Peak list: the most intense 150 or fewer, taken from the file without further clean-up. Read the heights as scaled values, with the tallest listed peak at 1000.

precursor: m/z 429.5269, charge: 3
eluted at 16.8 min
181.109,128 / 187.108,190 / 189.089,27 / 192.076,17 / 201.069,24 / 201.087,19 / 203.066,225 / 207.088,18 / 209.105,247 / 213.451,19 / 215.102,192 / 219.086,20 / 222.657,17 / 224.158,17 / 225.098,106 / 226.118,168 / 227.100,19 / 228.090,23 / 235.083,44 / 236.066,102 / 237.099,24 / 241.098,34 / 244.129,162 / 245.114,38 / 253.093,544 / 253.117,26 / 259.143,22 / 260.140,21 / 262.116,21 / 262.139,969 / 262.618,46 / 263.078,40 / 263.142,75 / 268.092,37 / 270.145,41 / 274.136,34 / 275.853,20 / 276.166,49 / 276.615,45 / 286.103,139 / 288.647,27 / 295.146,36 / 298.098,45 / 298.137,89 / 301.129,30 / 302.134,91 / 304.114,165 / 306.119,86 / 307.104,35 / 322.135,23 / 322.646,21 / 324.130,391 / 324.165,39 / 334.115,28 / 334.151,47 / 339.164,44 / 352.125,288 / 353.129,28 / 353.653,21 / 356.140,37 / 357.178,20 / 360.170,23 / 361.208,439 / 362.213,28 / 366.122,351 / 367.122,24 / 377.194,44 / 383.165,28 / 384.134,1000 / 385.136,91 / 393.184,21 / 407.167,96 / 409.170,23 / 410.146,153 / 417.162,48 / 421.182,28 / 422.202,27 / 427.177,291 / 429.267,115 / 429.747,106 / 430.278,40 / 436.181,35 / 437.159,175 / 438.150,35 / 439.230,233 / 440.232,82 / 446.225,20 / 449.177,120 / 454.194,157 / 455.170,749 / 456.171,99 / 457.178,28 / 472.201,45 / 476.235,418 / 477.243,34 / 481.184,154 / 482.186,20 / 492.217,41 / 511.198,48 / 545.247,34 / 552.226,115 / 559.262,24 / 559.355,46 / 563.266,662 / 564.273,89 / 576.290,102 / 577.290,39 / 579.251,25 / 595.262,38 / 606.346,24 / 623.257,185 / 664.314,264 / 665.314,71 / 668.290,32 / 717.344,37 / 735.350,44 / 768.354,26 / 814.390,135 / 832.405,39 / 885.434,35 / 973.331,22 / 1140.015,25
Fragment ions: b3+ at 384.134, y2+ at 262.139, b4+ at 455.170, y5+ at 563.266, DH internal at 253.093, y3+ at 361.208, y4+ at 476.235, DHA internal at 324.130, b3-H2O+ at 366.122, a4+ at 427.177, y6+ at 664.314, HA internal at 209.105, SD internal at 203.066, DV internal at 215.102, DV-CO internal at 187.108, b6+ at 623.257, b4-H2O+ at 437.159, TSD internal at 304.114, y2-H2O+ at 244.129, TSD-H2O internal at 286.103, y8-H2O+ at 814.390, y3++ at 181.109, b5+ at 552.226, DH-CO internal at 225.098, b4+ iso1 at 456.171, b3+ iso1 at 385.136, SDV internal at 302.134, y5+ iso1 at 564.273, y2+ iso1 at 263.142, y6+ iso1 at 665.314, SDVD internal at 417.162, PATSD internal at 472.201, b5++ at 276.615, HAPA internal at 377.194, y7+ at 735.350, PAT internal at 270.145, y8+ at 832.405, a6+ at 595.262, y2-NH3+ at 245.114, y7-H2O+ at 717.344, a3+ at 356.140, y9-H2O+ at 885.434, y4+ iso1 at 477.243, DHAP internal at 421.182, y3+ iso1 at 362.213, b4+ iso2 at 457.178, TS internal at 189.089, b3-H2O+ iso1 at 367.122, b4++ at 228.090, b7-H2O++ at 353.653, b4-H2O++ at 219.086, PATS internal at 357.178
Likeliest peptide: MDHAPATSDVDK - 0.99
PTMs: none
Chemical formula: C52H83N15O21S
Precursor mass error: -1.5 ppm
Bonds covered: 8 of 11
Protein's organism: Leishmania mexicana

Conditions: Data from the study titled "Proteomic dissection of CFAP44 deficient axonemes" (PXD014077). The sample comes from Leishmania mexicana MHOM/GT/2001/U1103. Recorded for this sample: strain: MHOM/GT/2001/U1103 Cas9 T7; material: flagellar skeletons (axonemes) of promastigotes; genotype: parental (Cas9 T7); extract: detergent- and salt-insoluble flagellar skeleton fraction. The enzyme used for digestion was trypsin. MS/MS on Q Exactive, fragmentation by HCD.